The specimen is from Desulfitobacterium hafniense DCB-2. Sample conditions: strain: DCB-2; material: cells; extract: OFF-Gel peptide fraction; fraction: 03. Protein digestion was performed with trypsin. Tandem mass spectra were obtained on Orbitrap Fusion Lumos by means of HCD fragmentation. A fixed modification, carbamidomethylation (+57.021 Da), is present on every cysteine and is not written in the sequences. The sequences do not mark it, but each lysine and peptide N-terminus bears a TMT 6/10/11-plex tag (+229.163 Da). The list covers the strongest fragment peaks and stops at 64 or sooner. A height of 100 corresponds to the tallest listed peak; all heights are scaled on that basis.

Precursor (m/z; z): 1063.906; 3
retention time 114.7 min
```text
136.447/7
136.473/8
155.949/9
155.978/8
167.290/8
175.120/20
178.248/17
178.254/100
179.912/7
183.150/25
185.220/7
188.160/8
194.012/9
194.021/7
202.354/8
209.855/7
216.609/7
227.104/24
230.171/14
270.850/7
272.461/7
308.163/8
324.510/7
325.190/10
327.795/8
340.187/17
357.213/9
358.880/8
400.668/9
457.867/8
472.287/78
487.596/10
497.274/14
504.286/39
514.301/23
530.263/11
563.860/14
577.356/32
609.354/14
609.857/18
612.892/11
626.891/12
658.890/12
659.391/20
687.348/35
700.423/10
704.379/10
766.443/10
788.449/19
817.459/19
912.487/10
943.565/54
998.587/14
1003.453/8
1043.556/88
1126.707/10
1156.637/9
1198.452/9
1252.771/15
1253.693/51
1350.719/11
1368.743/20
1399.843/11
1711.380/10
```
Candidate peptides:
1. SM[Oxidation]AKDPIVFCQANPIPEIW[Trp->Kynurenin]PIER: tentative, 40%
2. none of these: tentative, 60%
Measured neutral mass: 3188.696 Da
Ion assignments:
  175.120 y1
  230.171 cleaved tag
  325.190 int(NPI)
  340.187 int(IPE)
  497.274 y4-NH3
  504.286 b5^2+
  514.301 y4
  530.263 int(PEIW[Trp->Kynurenin])
  609.354 b7^2+
  609.857 b7^2+ isotope
  658.890 b8^2+
  687.348 y5-NH3
  704.379 y5
  817.459 y6
  943.565 b5-CH4SO
  1043.556 y8
  1156.637 y9
  1252.771 b8-CH4SO
  1253.693 y10
  1350.719 y11-NH3
  1399.843 b9-CH4SO